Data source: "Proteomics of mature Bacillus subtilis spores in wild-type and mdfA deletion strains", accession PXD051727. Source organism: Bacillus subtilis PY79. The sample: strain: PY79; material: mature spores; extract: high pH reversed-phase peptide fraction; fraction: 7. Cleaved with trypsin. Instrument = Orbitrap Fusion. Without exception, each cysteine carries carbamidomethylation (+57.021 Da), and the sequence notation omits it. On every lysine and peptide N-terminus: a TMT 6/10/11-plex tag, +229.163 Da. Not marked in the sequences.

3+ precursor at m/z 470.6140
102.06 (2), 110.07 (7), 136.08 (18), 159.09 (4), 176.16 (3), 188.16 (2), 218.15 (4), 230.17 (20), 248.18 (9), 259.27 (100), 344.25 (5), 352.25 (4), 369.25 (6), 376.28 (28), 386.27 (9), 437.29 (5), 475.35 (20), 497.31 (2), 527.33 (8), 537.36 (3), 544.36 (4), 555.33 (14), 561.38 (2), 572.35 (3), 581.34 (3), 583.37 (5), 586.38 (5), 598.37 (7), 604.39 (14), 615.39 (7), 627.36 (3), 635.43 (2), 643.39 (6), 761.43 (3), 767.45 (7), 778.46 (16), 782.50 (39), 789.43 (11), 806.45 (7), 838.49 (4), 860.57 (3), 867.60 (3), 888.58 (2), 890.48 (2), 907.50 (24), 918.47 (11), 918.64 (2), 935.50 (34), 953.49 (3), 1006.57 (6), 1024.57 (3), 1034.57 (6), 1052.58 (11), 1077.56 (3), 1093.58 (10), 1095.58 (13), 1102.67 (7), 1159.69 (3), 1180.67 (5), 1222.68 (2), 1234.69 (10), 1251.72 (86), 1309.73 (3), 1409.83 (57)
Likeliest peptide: RWAYEVK
Estimated probability: 0.99
Not ruled out: -
Mods: only the fixed ones
Monoisotopic mass: 1408.8233 Da
Precursor mass error: -2.2 ppm
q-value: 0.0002
Protein: Ornithine aminotransferase (rocD, P38021)
Protein's organism: Bacillus subtilis
Observed mass: 1408.820 Da
Explained peaks:
102.06 2 imm. E
110.07 7 n/a
136.08 18 imm. Y
159.09 4 imm. W
176.16 3 n/a
188.16 2 n/a
218.15 4 n/a
230.17 20 cleaved tag
248.18 9 n/a
259.27 100 n/a
344.25 5 n/a
352.25 4 n/a
369.25 6 n/a
376.28 28 y1
386.27 9 b1
437.29 5 n/a
475.35 20 y2
497.31 2 n/a
527.33 8 n/a
537.36 3 n/a
544.36 4 a2
555.33 14 b2-NH3
561.38 2 n/a
572.35 3 b2
581.34 3 n/a
583.37 5 n/a
586.38 5 y3-H2O
598.37 7 n/a
604.39 14 y3
615.39 7 a3
627.36 3 n/a
635.43 2 n/a
643.39 6 b3
761.43 3 n/a
767.45 7 y4
778.46 16 a4
782.50 39 n/a
789.43 11 b4-NH3
806.45 7 b4
838.49 4 y5
860.57 3 n/a
867.60 3 n/a
888.58 2 n/a
890.48 2 n/a
907.50 24 a5
918.47 11 b5-NH3
918.64 2 n/a
935.50 34 b5
953.49 3 n/a
1006.57 6 y6-H2O
1024.57 3 y6
1034.57 6 b6
1052.58 11 n/a
1077.56 3 n/a
1093.58 10 n/a
1095.58 13 n/a
1102.67 7 n/a
1159.69 3 n/a
1180.67 5 n/a
1222.68 2 n/a
1234.69 10 n/a
1251.72 86 n/a
1309.73 3 n/a
1409.83 57 precursor